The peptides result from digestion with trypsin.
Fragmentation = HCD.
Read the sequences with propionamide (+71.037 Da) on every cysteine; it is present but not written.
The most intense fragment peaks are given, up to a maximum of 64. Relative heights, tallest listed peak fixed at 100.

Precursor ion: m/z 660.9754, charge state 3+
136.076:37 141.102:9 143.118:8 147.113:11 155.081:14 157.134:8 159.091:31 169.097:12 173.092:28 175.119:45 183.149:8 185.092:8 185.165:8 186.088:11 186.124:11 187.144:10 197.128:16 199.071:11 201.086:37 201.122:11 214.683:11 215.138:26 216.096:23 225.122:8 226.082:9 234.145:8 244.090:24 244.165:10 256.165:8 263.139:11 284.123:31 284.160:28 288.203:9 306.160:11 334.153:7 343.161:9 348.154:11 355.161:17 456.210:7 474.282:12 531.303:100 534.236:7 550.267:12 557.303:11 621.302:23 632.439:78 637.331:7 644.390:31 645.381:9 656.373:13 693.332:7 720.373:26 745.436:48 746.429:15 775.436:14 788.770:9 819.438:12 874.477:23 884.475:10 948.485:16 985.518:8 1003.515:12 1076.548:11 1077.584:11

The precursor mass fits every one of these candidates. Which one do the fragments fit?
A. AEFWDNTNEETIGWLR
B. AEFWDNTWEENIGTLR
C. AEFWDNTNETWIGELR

Answer A: AEFWDNTNEETIGWLR. b and y ions matched: 11 for A, 5 for B and 7 for C.

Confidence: firm
Matched peaks:
ion	m/z
y_4	531.303
y_6	745.436
y_1	175.119
b_2	201.086
immonium W	159.091
y_5	644.390
a_2	173.092
y_7	874.477
y_8	1003.515
y_3	474.282
b_3	348.154
y_2	288.203
y_8-H2O	985.518
b_4	534.236